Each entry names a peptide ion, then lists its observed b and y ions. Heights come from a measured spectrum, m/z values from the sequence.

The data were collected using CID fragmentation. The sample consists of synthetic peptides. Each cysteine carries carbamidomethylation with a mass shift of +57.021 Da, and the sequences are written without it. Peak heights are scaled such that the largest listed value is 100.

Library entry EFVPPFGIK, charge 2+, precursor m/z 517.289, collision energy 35
Masse 658.392, Int. 100 y6
Masse 329.700, Int. 61 y6++
Masse 561.340, Int. 10 y5
Masse 376.187, Int. 8 b3
Masse 277.118, Int. 6 b2
Masse 757.461, Int. 6 y7
Masse 317.218, Int. 5 y3
Masse 379.234, Int. 4 y7++

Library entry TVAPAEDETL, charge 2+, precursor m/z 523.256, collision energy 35
Masse 569.293, Int. 100 b6
Masse 774.352, Int. 69 y7
Masse 477.219, Int. 68 y4
Masse 914.410, Int. 45 b9
Masse 272.160, Int. 34 b3
Masse 813.362, Int. 27 b8
Masse 233.150, Int. 22 y2
Masse 201.123, Int. 19 b2
Masse 440.250, Int. 17 b5
Masse 606.262, Int. 15 y5
Masse 845.389, Int. 8 y8
Masse 684.320, Int. 6 b7
Masse 362.192, Int. 3 y3
Masse 369.213, Int. 3 b4
Masse 677.299, Int. 2 y6

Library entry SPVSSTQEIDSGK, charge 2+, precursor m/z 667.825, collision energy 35
Masse 1051.490, Int. 100 y10
Masse 964.458, Int. 46 y9
Masse 624.309, Int. 33 y12++
Masse 877.426, Int. 30 y8
Masse 1150.559, Int. 21 y11
Masse 284.160, Int. 19 b3
Masse 406.193, Int. 18 y4
Masse 776.378, Int. 18 y7
Masse 1044.484, Int. 17 b10
Masse 648.320, Int. 16 y6
Masse 929.457, Int. 15 b9
Masse 291.166, Int. 14 y3
Masse 575.783, Int. 14 y11++
Masse 371.193, Int. 13 b4
Masse 519.277, Int. 11 y5
Masse 816.373, Int. 8 b8
Masse 458.225, Int. 5 b5
Masse 559.272, Int. 5 b6
Masse 687.331, Int. 4 b7
Masse 1188.538, Int. 4 b12
Masse 482.733, Int. 3 y9++
Masse 526.249, Int. 3 y10++
Masse 1131.516, Int. 3 b11
Masse 204.134, Int. 2 y2
Masse 388.693, Int. 2 y7++
Masse 439.217, Int. 1 y8++

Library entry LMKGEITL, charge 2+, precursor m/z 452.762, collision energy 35
Masse 387.215, Int. 100 b7++
Masse 373.227, Int. 61 b3
Masse 430.248, Int. 27 b4
Masse 773.423, Int. 22 b7
Masse 660.393, Int. 19 y6
Masse 672.375, Int. 13 b6
Masse 233.150, Int. 8 y2
Masse 396.220, Int. 8 y7++
Masse 245.132, Int. 5 b2
Masse 791.433, Int. 4 y7
Masse 132.102, Int. 3 y1
Masse 559.291, Int. 3 b5
Masse 346.234, Int. 2 y3
Masse 330.700, Int. 1 y6++
Masse 532.298, Int. 1 y5